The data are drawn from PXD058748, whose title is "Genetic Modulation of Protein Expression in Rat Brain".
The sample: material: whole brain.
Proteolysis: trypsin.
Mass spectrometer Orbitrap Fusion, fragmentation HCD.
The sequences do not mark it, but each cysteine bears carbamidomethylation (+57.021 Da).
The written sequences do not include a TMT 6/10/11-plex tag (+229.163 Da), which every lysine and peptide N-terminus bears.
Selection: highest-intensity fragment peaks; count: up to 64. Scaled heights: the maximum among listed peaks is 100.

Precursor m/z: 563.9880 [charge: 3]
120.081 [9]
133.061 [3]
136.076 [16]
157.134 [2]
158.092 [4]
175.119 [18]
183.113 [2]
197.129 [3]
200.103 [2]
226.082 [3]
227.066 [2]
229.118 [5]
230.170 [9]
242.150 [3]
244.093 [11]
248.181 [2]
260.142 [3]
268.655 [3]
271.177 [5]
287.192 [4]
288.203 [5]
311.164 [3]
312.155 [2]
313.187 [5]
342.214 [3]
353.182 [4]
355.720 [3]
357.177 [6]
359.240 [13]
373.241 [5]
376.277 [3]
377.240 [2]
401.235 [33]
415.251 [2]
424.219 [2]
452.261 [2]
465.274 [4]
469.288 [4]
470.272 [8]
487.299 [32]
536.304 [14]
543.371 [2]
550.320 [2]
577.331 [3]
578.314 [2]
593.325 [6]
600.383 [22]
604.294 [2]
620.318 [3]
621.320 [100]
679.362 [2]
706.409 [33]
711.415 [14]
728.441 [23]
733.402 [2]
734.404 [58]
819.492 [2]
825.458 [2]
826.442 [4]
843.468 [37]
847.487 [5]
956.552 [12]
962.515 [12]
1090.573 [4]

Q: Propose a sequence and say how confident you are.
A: GNYGLLDQIQALR (99%)

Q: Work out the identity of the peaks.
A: 621.32 b4 | 734.40 b5 | 843.47 y7 | 706.41 a5 | 401.24 b2 | 487.30 y4 | 728.44 y6 | 600.38 y5 | 175.12 y1 | 136.08 immonium Y | 536.30 a3 | 711.42 y6-NH3 | 359.24 y3 | 956.55 y8 | 962.52 b7 | 244.09 internal-DQ | 230.17 intact tag | 470.27 y4-NH3 | 593.33 a4 | 357.18 internal-LDQ | 313.19 internal-IQA | 847.49 b6 | 288.20 y2 | 373.24 a2 | 271.18 y2-NH3 | 229.12 internal-LD | 469.29 y4-H2O | 158.09 y1-NH3 | 1090.57 b8 | 826.44 y7-NH3 | 287.19 b1 | 242.15 internal-QI | 342.21 y3-NH3 | 604.29 b4-NH3 | 200.10 internal-QA | 825.46 y7-H2O | 819.49 a6